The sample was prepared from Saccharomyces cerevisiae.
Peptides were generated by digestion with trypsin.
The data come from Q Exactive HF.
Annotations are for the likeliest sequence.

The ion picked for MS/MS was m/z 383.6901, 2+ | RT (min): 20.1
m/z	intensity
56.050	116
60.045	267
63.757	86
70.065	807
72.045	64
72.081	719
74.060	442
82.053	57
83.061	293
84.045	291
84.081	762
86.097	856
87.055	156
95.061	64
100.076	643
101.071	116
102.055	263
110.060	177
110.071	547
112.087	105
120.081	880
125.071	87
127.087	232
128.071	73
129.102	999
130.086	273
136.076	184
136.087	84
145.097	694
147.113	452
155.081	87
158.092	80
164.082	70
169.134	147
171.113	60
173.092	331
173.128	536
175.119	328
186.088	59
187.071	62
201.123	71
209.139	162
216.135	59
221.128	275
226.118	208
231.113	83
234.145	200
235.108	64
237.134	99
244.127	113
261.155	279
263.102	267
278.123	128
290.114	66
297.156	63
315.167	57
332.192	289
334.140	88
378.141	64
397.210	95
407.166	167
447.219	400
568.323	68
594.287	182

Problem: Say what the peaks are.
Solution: 74.060 = immonium T; 84.081 = immonium K-17; 87.055 = immonium N; 120.081 = immonium F; 129.102 = y1-18; 130.086 = y1-17; 145.097 = a2; 147.113 = y1; 155.081 = b2-18; 173.092 = b2; 244.127 = y2-17; 261.155 = y2; 315.167 = y3-17; 332.192 = y3; 334.140 = FDA internal; 447.219 = y4; 594.287 = y5

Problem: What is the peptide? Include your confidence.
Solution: ATFDANK
ID confidence: 99%

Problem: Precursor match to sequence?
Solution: Calculated m/z 383.6901 implies an error of -0.1 ppm.

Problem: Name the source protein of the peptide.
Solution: Myosin-3 (MYO3, P36006), residues 26 to 32.

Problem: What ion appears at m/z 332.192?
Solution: m/z 332.192 is due to y3, that is, the last 3 residues (ANK), charge 1+.

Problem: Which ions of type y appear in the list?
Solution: y1, y2, y3, y4 and y5.